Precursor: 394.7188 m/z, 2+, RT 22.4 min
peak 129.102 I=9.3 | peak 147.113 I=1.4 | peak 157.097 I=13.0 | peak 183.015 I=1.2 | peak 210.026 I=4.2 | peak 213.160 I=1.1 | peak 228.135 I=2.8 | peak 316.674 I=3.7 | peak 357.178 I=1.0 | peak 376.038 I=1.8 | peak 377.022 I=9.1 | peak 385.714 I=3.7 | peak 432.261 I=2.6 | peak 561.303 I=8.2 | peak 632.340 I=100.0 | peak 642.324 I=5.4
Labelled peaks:
129.102 a2
147.113 y1
157.097 b2
228.135 b3
316.674 y5++
357.178 b4
385.714 parent-H2O++
432.261 y3
561.303 y4
632.340 y5
642.324 b6
Peptide: GVAEWVK
Conf.: almost certain
Could also be: n/a
Chemical formula: C37H57N9O10; Backbone bonds with an ion: 4 of 6; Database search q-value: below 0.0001; Taxon: Staphylococcus aureus

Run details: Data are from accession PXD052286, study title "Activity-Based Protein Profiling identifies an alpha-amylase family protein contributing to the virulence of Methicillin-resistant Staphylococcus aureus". The sample was taken from Staphylococcus aureus. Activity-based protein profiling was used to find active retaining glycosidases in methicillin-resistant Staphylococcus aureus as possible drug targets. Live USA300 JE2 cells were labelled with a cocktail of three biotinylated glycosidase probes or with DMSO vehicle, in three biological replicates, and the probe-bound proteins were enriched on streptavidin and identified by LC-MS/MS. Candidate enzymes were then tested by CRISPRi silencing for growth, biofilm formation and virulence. Recorded for this sample: strain: USA300 JE2; material: cells; medium: tryptic soy agar with 100 mM MgCl2; time: 24 h growth; extract: streptavidin enrichment of probe-labelled proteins. The proteins were cleaved with trypsin. Instrument: LTQ Orbitrap, CID.